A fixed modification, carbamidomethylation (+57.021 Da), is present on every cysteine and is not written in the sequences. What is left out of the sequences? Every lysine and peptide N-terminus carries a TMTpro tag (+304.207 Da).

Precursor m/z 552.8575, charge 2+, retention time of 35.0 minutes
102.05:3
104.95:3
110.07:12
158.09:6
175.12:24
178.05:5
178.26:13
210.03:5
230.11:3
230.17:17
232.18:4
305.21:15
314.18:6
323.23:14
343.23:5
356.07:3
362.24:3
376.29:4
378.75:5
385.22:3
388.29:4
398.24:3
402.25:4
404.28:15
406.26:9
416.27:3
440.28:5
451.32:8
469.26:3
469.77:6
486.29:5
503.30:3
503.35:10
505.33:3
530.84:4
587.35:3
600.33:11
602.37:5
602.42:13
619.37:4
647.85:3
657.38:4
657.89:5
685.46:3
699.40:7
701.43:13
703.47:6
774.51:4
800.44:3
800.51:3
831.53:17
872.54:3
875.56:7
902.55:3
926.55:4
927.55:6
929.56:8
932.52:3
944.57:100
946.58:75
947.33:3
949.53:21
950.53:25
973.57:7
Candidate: VVVTAGVR
Probability correct: 99%
Calculated monoisotopic mass: 1103.6987 Da
Precursor mass error: +1.5 ppm
Share of listed intensity explained: 26%
Source protein: L-lactate dehydrogenase B chain (Ldhb, P16125)
Location: 93-100
Precursor neutral mass: 1103.700 Da
Order taken from the database: none
Ion assignments:
102.05:3 ?
104.95:3 ?
110.07:12 ?
158.09:6 y1-NH3+
175.12:24 y1+
178.05:5 ?
178.26:13 ?
210.03:5 ?
230.11:3 int TAG
230.17:17 ?
232.18:4 ?
305.21:15 whole tag
314.18:6 y3-NH3+
323.23:14 ?
343.23:5 ?
356.07:3 ?
362.24:3 ?
376.29:4 a1+
378.75:5 ?
385.22:3 y4-NH3+
388.29:4 ?
398.24:3 ?
402.25:4 y4+
404.28:15 b1+
406.26:9 ?
416.27:3 ?
440.28:5 ?
451.32:8 ?
469.26:3 ?
469.77:6 ?
486.29:5 ?
503.30:3 y5+
503.35:10 b2+
505.33:3 ?
530.84:4 ?
587.35:3 ?
600.33:11 ?
602.37:5 y6+
602.42:13 b3+
619.37:4 ?
647.85:3 ?
657.38:4 ?
657.89:5 ?
685.46:3 b4-H2O+
699.40:7 ?
701.43:13 y7+
703.47:6 b4+
774.51:4 b5+
800.44:3 ?
800.51:3 ?
831.53:17 b6+
872.54:3 ?
875.56:7 ?
902.55:3 ?
926.55:4 ?
927.55:6 ?
929.56:8 ?
932.52:3 ?
944.57:100 ?
946.58:75 ?
947.33:3 ?
949.53:21 ?
950.53:25 ?
973.57:7 ?

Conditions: Sample species: Mus musculus. Sample conditions: material: heart. Digest: trypsin. Instrument and fragmentation method: Orbitrap Fusion Lumos, HCD.